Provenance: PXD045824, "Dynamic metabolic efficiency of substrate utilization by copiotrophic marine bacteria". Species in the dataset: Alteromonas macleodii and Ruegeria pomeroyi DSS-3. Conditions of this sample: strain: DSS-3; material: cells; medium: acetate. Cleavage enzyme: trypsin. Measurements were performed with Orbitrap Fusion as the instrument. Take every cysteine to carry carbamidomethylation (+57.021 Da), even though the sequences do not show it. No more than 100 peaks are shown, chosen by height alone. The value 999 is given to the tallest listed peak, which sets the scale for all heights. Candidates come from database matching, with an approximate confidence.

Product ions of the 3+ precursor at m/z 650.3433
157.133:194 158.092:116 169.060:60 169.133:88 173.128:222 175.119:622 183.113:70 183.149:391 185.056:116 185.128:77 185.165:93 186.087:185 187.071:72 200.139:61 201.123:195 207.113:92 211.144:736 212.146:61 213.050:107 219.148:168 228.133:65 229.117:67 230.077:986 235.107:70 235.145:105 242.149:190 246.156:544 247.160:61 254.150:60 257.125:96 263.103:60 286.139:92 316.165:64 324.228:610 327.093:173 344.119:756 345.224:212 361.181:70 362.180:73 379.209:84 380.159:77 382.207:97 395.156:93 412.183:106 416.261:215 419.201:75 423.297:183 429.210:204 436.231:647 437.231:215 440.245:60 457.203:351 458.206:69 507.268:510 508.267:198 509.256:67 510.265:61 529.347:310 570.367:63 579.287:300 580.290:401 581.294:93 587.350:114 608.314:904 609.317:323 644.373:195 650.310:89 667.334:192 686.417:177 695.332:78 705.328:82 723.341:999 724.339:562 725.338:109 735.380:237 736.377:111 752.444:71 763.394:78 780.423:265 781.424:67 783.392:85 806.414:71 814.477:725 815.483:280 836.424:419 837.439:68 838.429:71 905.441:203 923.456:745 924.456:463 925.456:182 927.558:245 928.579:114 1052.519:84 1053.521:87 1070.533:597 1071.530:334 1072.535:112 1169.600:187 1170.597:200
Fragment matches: y1-NH3 = 158.092 | SL-CO internal = 173.128 | y1 = 175.119 | SL-H2O internal = 183.113 | LP-CO internal = 183.149 | AGG internal = 186.087 | NL-CO internal = 200.139 | SL internal = 201.123 | FS-CO internal = 207.113 | LP internal = 211.144 | LP internal M+1 = 212.146 | b2-NH3 = 213.050 | NL internal = 228.133 | LD internal = 229.117 | b2 = 230.077 | FS internal = 235.107 | LPL internal = 324.228 | b3-NH3 = 327.093 | b3 = 344.119 | y3 = 379.209 | y4-NH3 = 419.201 | PLIV internal = 423.297 | a4 = 429.210 | y4 = 436.231 | y4 M+1 = 437.231 | b4 = 457.203 | b4 M+1 = 458.206 | y5 = 507.268 | y5 M+1 = 508.267 | PLIVF internal = 570.367 | y6 = 608.314 | y6 M+1 = 609.317 | b6 = 667.334 | y7-H2O = 705.328 | y7 = 723.341 | y7 M+1 = 724.339 | y7 M+2 = 725.338 | b7-NH3 = 763.394 | b7 = 780.423 | b7 M+1 = 781.424 | y8 = 836.424 | y9-H2O = 905.441 | y9 = 923.456 | y9 M+1 = 924.456 | y9 M+2 = 925.456 | y10-H2O = 1052.519 | y10-H2O M+1 = 1053.521 | y10 = 1070.533 | y10 M+1 = 1071.530 | y10 M+2 = 1072.535 | y11 = 1169.600 | y11 M+1 = 1170.597
Matches: {"DNNLPLIVFSLDTAGGFR": "very strong, 99%"}
Molecular formula: C88H137N23O27
Theoretical neutral mass: 1948.0054 Da
Intensity explained: 68%
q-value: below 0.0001
Organism: Ruegeria pomeroyi
Order taken from the database: D1-N2, P5-L6, G16-F17